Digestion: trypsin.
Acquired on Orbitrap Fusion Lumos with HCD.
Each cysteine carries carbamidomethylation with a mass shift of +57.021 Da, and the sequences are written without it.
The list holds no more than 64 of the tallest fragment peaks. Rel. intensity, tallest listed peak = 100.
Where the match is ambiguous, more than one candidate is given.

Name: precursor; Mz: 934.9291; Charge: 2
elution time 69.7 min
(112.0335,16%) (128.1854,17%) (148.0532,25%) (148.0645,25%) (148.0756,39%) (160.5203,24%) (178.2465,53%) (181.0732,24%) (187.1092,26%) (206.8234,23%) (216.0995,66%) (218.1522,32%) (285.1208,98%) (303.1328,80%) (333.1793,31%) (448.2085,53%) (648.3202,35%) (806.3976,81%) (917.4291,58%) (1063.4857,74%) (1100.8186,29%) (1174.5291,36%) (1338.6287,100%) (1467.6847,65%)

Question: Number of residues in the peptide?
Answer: Its length is 17 residues.

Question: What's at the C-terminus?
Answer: That is lysine (K).

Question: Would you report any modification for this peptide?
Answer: No modifications to list.

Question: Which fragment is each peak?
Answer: {"187.1092": "int SV", "216.0995": "b2", "218.1522": "y2", "285.1208": "b3-H2O", "303.1328": "b3", "333.1793": "y3", "448.2085": "y4", "648.3202": "y6", "806.3976": "y8", "917.4291": "y9-NH3", "1063.4857": "b9", "1174.5291": "y11-NH3", "1338.6287": "y12", "1467.6847": "y13"}

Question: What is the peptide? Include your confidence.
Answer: TNSVEFQEQGTTVDDAK (99%)